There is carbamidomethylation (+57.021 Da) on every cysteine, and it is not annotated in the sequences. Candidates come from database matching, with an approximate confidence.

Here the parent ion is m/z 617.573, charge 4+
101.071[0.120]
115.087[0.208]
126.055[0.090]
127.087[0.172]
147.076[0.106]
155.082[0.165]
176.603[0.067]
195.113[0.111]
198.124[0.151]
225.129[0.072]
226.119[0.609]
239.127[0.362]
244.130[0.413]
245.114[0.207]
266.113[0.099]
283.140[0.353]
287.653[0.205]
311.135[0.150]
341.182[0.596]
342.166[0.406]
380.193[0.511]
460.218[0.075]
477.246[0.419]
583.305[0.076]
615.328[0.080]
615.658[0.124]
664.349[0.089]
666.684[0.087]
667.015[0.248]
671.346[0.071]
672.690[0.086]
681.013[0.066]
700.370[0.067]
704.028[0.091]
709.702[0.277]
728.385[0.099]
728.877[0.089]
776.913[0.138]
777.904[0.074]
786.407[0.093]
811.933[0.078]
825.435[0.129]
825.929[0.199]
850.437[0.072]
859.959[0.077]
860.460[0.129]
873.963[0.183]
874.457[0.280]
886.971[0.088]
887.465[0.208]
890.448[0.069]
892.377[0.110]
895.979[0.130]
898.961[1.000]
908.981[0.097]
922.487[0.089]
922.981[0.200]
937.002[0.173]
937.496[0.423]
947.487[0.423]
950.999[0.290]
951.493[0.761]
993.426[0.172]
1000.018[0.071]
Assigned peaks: 147.076 y1, 244.130 y2, 341.182 y3, 786.407 y15^2, 850.437 y16^2, 898.961 y17^2, 947.487 y18^2, 664.349 y19^3, 226.119 b2, 283.140 b3, 380.193 b4, 477.246 b5, 671.346 b7, 1000.018 b20^2, 667.015 b20^3, 709.702 b21^3, 890.448 y17-NH3^2, 266.113 b3-NH3, 460.218 b5-NH3, 198.124 a2, 127.087 int(GP-CO), 155.082 int(GP), 195.113 int(PP), 101.071 imm. Q
Likeliest peptide: PQGPPPPPQGGRPPRPAQ[Deamidated]GQQPPQ - possible, 50%; or PQGPPPPPQGGRPPRPAQGQ[Deamidated]QPPQ - possible, 40%; or PQGPPPPPQGGRPPRPAQGQQ[Deamidated]PPQ - unlikely, 5%
Source protein: Basic salivary proline-rich protein 4 (PRB4, P10163)
Protein positions: 287-310
Protein's organism: Homo sapiens

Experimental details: Derived from Homo sapiens. Recorded for this sample: material: stimulated saliva; extract: LysC and trypsin digest; method: nano-LC C18 reversed phase, Q Exactive HF, top12 DDA HCD. MS/MS fragmentation: HCD.